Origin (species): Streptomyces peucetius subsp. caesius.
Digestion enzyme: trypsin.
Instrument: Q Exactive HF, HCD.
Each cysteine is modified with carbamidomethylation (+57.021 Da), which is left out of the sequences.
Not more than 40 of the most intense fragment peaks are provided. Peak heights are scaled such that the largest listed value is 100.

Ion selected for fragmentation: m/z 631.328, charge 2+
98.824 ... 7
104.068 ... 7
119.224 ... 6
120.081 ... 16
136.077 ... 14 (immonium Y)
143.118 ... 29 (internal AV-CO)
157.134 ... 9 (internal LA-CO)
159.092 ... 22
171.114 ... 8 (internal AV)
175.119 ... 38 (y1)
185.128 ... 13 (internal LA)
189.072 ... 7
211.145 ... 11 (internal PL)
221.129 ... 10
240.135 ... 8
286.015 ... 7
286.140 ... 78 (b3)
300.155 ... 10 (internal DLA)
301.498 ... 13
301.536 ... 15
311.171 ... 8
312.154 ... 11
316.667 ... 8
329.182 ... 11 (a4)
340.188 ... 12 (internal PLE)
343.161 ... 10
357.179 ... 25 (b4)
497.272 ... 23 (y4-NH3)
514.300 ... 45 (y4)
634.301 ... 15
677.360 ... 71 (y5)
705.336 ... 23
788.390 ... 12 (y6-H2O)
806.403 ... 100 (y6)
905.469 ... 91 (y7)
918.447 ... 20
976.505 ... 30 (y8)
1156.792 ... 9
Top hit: GDLAVEYPLER, 99%
Modified residues: none
Formula: C56H88N14O19
Calculated monoisotopic mass: 1260.6350 Da
Share of listed intensity explained: 74%
Bonds covered: 6 of 10
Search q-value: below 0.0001
Organism: Streptomyces peucetius
Measured neutral mass: 1260.641 Da